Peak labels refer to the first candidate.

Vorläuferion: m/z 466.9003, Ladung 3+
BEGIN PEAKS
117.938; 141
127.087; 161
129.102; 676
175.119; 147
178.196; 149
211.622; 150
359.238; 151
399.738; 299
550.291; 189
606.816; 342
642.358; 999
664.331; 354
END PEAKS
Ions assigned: 175.119: y(1) +R, 359.238: y(3) +IA, 642.358: y(6) +PAD, 399.738: y(7)^2+ +R, 606.816: y(10)^2+ +NYH, 664.331: y(11)^2+ +D
What it could be:
1. ADNYHRPADIAR (prob. 99%)
PTMs: none | Precursor mass error: -0.7 ppm | Matched intensity: 61% | Protein match: ATP-binding protein (CPZ25_001500, A0A4P9C3Z5) | Specificity: one end was not made by the enzyme | Residues whose order the peaks leave open: N3-H5, P7-D9, I10-A11

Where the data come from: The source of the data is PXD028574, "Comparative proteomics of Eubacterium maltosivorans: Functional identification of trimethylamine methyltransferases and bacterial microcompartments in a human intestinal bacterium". The sample was prepared from Eubacterium maltosivorans. Eubacterium maltosivorans, a human gut bacterium, was grown on different quaternary amines (carnitine, choline, betaine) and a further condition to identify proteins such as trimethylamine methyltransferases and bacterial microcompartment proteins involved in their degradation. Each condition was done in two biological replicates and analysed by shotgun proteomics. Proteins were cut into peptides with trypsin. Measured on Orbitrap Exploris 480 (HCD).